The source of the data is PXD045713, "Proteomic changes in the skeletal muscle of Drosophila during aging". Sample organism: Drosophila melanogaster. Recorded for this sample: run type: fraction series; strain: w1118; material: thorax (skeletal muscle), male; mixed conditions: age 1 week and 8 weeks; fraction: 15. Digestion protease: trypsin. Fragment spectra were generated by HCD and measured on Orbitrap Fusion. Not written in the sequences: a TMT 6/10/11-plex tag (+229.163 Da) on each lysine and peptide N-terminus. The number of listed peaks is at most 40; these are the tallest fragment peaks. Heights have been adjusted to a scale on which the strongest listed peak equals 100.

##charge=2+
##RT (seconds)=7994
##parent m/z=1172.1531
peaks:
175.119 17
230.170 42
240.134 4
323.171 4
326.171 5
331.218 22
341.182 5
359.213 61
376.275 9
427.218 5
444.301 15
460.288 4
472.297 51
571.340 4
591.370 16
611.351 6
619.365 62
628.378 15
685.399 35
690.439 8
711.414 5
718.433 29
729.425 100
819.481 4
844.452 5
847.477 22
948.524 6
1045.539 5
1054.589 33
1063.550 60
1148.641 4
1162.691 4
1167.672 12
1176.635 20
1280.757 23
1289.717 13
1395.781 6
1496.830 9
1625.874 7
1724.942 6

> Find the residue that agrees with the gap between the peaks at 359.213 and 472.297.
Delta = 113.084; match: leucine or isoleucine (L/I) (residue mass 113.084).

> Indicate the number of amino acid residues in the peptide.
Its length is 19 residues.

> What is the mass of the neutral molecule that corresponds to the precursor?
The expression (m/z − 1.00728) × 2 evaluates to 2342.292 Da.

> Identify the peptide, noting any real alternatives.
ELFVETDILPLDTPAATIR
Estimated confidence: 99%

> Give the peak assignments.
- y_1+, 175.119
- tag ion, 230.170
- int. PAA, 240.134
- int. PLD, 326.171
- a_1+, 331.218
- int. TPAA, 341.182
- b_1+, 359.213
- int. PLDT, 427.218
- a_2+, 444.301
- y_4+, 460.288
- b_2+, 472.297
- a_3+, 591.370
- y_6-NH3+, 611.351
- b_3+, 619.365
- y_6+, 628.378
- a_4+, 690.439
- y_7-H2O+, 711.414
- b_4+, 718.433
- y_7+, 729.425
- a_5+, 819.481
- y_8+, 844.452
- b_5+, 847.477
- b_6+, 948.524
- b_7-H2O+, 1045.539
- y_10+, 1054.589
- b_7+, 1063.550
- a_8+, 1148.641
- y_11+, 1167.672
- b_8+, 1176.635
- y_12+, 1280.757
- b_9+, 1289.717
- y_13+, 1395.781
- y_14+, 1496.830
- y_15+, 1625.874
- y_16+, 1724.942

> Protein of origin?
GMP synthase (glutamine-hydrolyzing) (bur, Q8WSN4), residues 38 to 56; number of other genes with the same peptide: 1.

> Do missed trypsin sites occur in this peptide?
Zero.